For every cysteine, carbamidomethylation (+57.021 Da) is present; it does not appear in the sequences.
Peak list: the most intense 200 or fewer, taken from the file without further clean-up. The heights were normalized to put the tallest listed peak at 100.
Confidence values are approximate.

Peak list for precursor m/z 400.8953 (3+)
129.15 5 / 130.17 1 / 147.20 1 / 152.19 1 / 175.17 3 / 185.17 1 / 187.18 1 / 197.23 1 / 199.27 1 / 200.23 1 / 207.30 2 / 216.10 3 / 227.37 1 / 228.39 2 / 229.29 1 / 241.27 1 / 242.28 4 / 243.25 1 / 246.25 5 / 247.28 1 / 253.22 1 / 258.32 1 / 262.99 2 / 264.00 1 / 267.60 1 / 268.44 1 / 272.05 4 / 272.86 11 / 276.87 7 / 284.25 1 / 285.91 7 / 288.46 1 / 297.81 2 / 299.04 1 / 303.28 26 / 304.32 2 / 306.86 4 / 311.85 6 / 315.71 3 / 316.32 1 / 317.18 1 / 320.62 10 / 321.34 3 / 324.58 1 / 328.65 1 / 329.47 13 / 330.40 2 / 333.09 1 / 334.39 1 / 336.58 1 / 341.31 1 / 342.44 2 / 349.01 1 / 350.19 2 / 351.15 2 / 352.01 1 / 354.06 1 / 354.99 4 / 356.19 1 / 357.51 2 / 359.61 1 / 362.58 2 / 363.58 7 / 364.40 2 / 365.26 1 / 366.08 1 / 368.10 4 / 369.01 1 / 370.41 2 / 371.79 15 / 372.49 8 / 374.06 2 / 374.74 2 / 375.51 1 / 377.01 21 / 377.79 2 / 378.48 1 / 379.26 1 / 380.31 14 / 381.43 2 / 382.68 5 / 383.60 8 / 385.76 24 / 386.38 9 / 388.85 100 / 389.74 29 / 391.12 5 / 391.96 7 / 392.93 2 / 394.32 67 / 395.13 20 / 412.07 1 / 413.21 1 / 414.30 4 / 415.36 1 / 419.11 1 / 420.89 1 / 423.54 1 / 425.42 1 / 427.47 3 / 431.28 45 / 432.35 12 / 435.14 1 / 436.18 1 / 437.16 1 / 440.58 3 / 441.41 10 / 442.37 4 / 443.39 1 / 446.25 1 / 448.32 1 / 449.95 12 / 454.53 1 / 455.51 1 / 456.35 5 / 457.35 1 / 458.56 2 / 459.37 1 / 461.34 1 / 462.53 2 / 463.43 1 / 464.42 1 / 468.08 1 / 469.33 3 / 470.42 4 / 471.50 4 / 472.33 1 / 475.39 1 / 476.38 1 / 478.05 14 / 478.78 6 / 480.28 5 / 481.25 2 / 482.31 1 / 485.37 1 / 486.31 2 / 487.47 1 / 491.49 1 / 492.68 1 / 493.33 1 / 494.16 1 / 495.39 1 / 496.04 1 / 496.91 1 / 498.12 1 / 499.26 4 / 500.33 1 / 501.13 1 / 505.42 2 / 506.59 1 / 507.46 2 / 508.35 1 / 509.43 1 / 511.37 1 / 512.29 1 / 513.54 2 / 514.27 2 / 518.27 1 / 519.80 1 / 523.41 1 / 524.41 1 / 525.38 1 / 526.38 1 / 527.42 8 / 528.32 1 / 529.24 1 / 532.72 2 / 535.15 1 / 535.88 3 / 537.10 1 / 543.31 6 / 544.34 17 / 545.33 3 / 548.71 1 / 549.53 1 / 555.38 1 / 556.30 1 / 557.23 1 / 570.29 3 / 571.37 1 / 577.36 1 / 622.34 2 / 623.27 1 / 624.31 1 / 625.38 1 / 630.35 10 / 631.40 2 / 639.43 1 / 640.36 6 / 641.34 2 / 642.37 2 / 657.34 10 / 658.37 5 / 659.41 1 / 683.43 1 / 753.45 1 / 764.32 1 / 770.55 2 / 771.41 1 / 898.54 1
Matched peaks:
175.17,y(1) +R
303.28,y(2) +Q
431.28,y(3) +Q
380.31,y(6)²⁺ +TNL
480.28,y(8)²⁺ +EA
242.28,b(2) +LK
543.31,b(5) +EAT
657.34,b(6) +N
329.47,b(6)²⁺
385.76,b(7)²⁺ +L
449.95,b(8)²⁺ +Q
377.01,b(7)-H2O²⁺
544.34,y(4) or y(9)²⁺
432.35,y(3)+i
Putative peptide: LKEATNLQQR
Confidence: confident
PTMs: none
Error: +1.5 ppm
Intensity explained: 26%
Bond coverage: 7 of 9
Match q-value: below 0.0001
Measured neutral mass: 1199.664 Da

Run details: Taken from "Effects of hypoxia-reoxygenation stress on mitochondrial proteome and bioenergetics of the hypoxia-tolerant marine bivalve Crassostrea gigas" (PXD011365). Sample origin: Magallana gigas. Sample conditions: material: gill mitochondria; extract: phosphoprotein-enriched mitochondrial proteins. Protease for the digest: trypsin. The fragment scans are low resolution (about ±0.5 m/z).